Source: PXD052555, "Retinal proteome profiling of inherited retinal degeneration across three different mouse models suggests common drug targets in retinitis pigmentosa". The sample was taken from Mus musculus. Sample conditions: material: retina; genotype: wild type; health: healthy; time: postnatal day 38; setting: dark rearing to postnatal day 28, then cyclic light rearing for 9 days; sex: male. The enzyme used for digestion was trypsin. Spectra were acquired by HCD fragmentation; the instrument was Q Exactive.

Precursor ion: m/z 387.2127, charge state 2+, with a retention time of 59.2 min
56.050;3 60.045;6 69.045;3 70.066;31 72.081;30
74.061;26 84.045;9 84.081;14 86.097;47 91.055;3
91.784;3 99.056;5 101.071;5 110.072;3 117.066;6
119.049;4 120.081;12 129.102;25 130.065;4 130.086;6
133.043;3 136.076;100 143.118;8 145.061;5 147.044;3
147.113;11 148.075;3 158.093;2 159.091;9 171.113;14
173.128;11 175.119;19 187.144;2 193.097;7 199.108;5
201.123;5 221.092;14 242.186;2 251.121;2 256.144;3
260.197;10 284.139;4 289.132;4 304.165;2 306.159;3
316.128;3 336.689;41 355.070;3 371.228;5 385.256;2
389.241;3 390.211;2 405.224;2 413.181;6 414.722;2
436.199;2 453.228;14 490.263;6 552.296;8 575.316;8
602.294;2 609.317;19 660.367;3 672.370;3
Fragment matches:
* 175.119 = y1
* 304.165 = y2
* 575.316 = y5
* 672.370 = y6
* 336.689 = y6^2
* 199.108 = b2
* 158.093 = y1-NH3
* 74.061 = a1
* 171.113 = a2
* 70.066 = Imm-P
* 84.045 = Imm-E-H2O
* 86.097 = Imm-L/I
Candidate: TPTLGER
ID confidence: uncertain, 60%
Alternative assignments: none of these (uncertain, 40%)
Precursor neutral mass: 772.411 Da